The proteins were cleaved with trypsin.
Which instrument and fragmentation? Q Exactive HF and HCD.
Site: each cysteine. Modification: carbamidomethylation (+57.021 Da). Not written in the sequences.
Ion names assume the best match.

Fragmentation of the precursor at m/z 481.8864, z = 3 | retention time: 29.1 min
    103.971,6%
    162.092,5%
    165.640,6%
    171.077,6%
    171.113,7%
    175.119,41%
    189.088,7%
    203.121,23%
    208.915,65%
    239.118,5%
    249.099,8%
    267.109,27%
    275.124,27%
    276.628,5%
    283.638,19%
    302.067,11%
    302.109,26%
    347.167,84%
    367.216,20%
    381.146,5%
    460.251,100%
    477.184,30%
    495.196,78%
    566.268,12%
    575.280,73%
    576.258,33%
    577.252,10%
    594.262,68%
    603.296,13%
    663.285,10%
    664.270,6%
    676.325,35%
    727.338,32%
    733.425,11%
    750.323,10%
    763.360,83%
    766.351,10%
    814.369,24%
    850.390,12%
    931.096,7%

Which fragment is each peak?
- y1 +R, 175.119
- y3 +GD, 347.167
- y4 +L, 460.251
- y5 +D, 575.280
- y6 +T, 676.325
- y7 +S, 763.360
- y8 +S, 850.390
- b2 +EH, 267.109
- b5 +GGN, 495.196
- b6 +V, 594.262
- b2-H2O, 249.099
- b5-H2O, 477.184
- b7-H2O, 663.285
- b7-NH3, 664.270
- b8-H2O, 750.323
- a6, 566.268
- int ST-H2O, 171.077
- int LG, 171.113
- int ST, 189.088

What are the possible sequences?
EHGGNVSSTDLGDR (0.99)

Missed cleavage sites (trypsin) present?
No.

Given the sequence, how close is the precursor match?
Calculated m/z 481.8868 implies an error of -0.8 ppm.

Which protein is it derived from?
UDP-N-acetylmuramate--L-alanine ligase (murC, A0A3S6QPZ9, Liquorilactobacillus hordei), residues 379 to 392.

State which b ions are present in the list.
b2, b5 and b6.